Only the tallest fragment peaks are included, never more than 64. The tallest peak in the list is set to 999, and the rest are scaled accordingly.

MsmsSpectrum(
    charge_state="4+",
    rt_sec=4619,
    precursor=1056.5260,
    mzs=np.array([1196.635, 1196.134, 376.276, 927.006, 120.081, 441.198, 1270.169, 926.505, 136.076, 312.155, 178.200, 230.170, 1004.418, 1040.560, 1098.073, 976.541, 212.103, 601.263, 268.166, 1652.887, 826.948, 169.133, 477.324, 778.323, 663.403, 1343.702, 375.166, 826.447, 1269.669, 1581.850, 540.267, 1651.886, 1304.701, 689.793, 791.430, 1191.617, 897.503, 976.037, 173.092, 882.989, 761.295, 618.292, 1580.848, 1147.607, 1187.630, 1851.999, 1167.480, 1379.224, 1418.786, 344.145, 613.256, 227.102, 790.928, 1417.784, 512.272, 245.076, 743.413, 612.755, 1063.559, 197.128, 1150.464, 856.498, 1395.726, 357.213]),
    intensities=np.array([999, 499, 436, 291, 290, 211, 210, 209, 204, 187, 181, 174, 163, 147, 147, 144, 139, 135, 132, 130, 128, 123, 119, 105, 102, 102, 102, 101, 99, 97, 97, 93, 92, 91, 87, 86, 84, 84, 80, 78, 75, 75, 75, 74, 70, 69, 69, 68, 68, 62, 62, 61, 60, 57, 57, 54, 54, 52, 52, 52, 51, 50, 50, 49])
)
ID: ATIANM(+15.99)C(+57.02)PEYGATAAFFPVDEVSIAYLLQTGREEDK(+229.16), 90%
Modifications: oxidation on M6, carbamidomethylation on C7 and a TMT 6/10/11-plex tag on K36 | Molecular formula: C184[13C]4H289N44[15N]O61S2 | Monoisotopic mass: 4222.0442 Da | Precursor error: +7.3 ppm | Protein: Cytoplasmic aconitate hydratase (Aco1, P28271) | Position in protein: 294-329 | Taxon: Mus musculus | Precursor neutral mass: 4222.075 Da | Order taken from the database: A1-T2, I3-A4, N5-M6, P8-E9, G11-F16, T30-D35
Peak assignments: 376.28 -> y1, 1063.56 -> y7, 1191.62 -> y8, 1304.70 -> y9, 1417.78 -> y10, 1580.85 -> y11, 790.93 -> y11^2+, 1651.89 -> y12, 826.45 -> y12^2+, 882.99 -> y13^2+, 1852.00 -> y14, 926.51 -> y14^2+, 976.04 -> y15^2+, 1040.56 -> y16^2+, 1098.07 -> y17^2+, 1147.61 -> y18^2+, 1196.13 -> y19^2+, 1269.67 -> y20^2+, 173.09 -> b2, 357.21 -> b4, 618.29 -> b6, 778.32 -> b7, 1004.42 -> b9, 1167.48 -> b10, 1187.63 -> y19-NH3^2+, 268.17 -> b3-H2O, 601.26 -> b6-NH3, 761.30 -> b7-NH3, 1150.46 -> b10-NH3, 169.13 -> int(PV-CO), 197.13 -> int(PV), 227.10 -> int(PE), 245.08 -> int(DE), 312.16 -> int(PVD), 344.15 -> int(VDE), 441.20 -> int(PVDE), 540.27 -> int(PVDEV), 120.08 -> imm(F), 136.08 -> imm(Y), 230.17 -> intact tag, 791.43 -> y11^2+ 13C, 826.95 -> y12^2+ 13C, 927.01 -> y14^2+ 13C, 976.54 -> y15^2+ 13C, 1196.64 -> y19^2+ 13C, 1270.17 -> y20^2+ 13C, 1418.79 -> y10 13C, 1581.85 -> y11 13C, 1652.89 -> y12 13C

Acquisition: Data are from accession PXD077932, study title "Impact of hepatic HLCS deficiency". Sample from Mus musculus. Recorded for this sample: run type: fraction series; material: liver; genotype: Hlcs floxed; time: 24 h fasted; tmt mix: eGFP-injected control and iCre-injected Hlcs liver knockout; fraction: 3. The peptides come from proteins digested with trypsin. Fragmentation by HCD; spectra measured on Orbitrap Fusion Lumos.